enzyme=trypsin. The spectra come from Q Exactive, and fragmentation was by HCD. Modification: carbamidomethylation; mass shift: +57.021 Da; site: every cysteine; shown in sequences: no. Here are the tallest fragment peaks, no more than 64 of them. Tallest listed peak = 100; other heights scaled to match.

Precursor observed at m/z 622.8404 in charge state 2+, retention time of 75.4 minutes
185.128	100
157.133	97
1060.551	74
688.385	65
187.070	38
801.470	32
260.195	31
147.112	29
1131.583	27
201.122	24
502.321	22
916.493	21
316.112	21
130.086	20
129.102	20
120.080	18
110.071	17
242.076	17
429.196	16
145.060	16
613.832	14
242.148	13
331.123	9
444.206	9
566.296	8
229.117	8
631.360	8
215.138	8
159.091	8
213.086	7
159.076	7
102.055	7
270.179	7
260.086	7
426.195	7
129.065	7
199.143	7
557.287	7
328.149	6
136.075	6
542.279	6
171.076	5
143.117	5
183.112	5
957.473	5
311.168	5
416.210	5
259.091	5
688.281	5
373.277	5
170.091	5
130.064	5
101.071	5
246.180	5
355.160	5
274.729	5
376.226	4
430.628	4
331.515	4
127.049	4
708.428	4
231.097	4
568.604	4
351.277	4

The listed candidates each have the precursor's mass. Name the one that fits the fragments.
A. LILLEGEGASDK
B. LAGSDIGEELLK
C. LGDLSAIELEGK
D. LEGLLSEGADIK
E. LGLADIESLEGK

B: LAGSDIGEELLK. Compare the matched b and y ions: 3 for A, 15 for B, 5 for C, 4 for D and 3 for E.

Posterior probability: 0.99
Assignments: internal-AG-CO = 101.071, imm(E) = 102.055, internal-GS-H2O = 127.049, internal-AG = 129.065, y1-H2O = 129.102, y1-NH3 = 130.086, internal-GS = 145.060, y1 = 147.112, a2 = 157.133, internal-GE-CO = 159.076, b2 = 185.128, internal-GE = 187.070, internal-DI-CO = 201.122, internal-DI = 229.117, internal-EE-CO = 231.097, internal-GSD-H2O = 242.076, b3 = 242.148, internal-EE = 259.091, internal-GSD = 260.086, y2 = 260.195, b4-H2O = 311.168, internal-GEE = 316.112, internal-AGSD = 331.123, y3 = 373.277, a5 = 416.210, b5-H2O = 426.195, internal-IGEE = 429.196, b5 = 444.206, y4 = 502.321, b6 = 557.287, y11^2 = 566.296, prec-H2O^2 = 613.832, y5 = 631.360, y6 = 688.385, y7 = 801.470, y8 = 916.493, y10 = 1060.551, y11 = 1131.583